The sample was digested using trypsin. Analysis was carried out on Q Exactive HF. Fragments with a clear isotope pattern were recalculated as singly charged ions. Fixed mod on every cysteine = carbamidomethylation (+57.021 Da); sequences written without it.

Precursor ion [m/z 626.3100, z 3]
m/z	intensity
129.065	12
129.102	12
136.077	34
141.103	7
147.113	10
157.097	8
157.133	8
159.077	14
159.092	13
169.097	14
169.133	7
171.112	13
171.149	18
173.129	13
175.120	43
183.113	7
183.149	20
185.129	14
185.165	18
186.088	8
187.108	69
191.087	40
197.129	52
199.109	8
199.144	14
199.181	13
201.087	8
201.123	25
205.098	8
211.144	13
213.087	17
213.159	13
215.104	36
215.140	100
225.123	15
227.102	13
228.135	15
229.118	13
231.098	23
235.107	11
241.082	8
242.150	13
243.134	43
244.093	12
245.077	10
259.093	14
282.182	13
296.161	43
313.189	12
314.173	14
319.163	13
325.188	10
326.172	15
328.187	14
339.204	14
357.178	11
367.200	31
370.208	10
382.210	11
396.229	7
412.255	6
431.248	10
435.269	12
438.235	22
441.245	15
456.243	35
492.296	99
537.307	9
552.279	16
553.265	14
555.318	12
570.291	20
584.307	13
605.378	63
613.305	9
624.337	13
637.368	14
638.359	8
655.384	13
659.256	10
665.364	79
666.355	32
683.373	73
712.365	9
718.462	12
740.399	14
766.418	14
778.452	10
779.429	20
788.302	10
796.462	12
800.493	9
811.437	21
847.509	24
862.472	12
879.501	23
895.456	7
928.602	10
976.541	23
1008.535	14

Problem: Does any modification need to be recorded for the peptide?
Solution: None to report.

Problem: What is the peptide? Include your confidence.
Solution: DVEADEELEELLGFLR
How sure: 99%
Could also be: none

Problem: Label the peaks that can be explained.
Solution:
y4	492.296
y11-18^2	665.364
a2	187.108
y5	605.378
y1	175.120
b2	215.104
y7	847.509
y8	976.541
y3	435.269
y6	718.462
b6	659.256
b7	788.302

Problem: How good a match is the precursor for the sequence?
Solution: Expected m/z 626.3107; deviation -1.1 ppm.